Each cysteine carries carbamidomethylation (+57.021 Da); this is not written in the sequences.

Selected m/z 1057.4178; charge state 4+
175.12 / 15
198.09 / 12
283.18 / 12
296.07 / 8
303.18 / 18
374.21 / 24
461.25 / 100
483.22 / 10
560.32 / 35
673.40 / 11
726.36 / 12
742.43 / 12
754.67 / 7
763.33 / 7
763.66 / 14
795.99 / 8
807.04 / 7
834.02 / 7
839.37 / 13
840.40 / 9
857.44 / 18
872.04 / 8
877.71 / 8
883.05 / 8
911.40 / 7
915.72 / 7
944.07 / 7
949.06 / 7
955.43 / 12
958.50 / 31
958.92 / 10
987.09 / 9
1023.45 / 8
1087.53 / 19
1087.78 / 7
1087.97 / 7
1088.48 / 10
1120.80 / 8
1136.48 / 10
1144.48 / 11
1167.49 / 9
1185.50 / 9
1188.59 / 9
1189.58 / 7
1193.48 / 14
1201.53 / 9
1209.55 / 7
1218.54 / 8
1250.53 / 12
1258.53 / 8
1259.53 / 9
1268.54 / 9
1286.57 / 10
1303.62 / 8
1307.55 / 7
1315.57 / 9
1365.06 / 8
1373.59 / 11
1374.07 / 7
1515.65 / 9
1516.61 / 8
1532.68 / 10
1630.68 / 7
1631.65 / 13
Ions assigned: 175.12 -> y(1) +R | 303.18 -> y(2) +Q | 374.21 -> y(3) +A | 461.25 -> y(4) +S | 560.32 -> y(5) +V | 673.40 -> y(6) +L | 840.40 -> y(7) +S(ph) | 955.43 -> y(8) +D | 1286.57 -> y(11) +TET | 1515.65 -> y(13) +ND | 1630.68 -> y(14) +D | 296.07 -> b(3) +T(ph)GG | 742.43 -> y(7)-H3PO4 | 857.44 -> y(8)-H3PO4 | 958.50 -> y(9)-H3PO4 | 1087.53 -> y(10)-H3PO4 | 1167.49 -> y(10)-H2O | 1188.59 -> y(11)-H3PO4 | 1268.54 -> y(11)-H2O | 1303.62 -> y(12)-H3PO4 | 1532.68 -> y(14)-H3PO4 | 198.09 -> b(3)-H3PO4 | 483.22 -> b(6)-H3PO4 | 726.36 -> b(8)-H3PO4 | 1193.48 -> b(23)-H3PO4++ | 1307.55 -> b(25)-H3PO4++
Shortlist:
- T(ph)GGIGDSRPPS(ph)FHPHAGGGS(ph)QENLDNDTETDS(ph)LVSAQR, probability 0.60
- T(ph)GGIGDS(ph)RPPS(ph)FHPHAGGGSQENLDNDTETDS(ph)LVSAQR, probability 0.15
- T(ph)GGIGDS(ph)RPPSFHPHAGGGS(ph)QENLDNDTETDS(ph)LVSAQR, probability 0.15
These differ only in where the modification sits.
Measured neutral mass: 4225.642 Da

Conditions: The biological source of the sample is Homo sapiens. Sample details: strain: HEK293T; material: cells, anti-FLAG immunoprecipitate (DVL3 gel band); genotype: FLAG-DVL3 overexpression; treatment: NEK2 co-expression; extract: unenriched digest. The digestion used trypsin. Precursors were fragmented using HCD; instrument: LTQ Orbitrap Elite.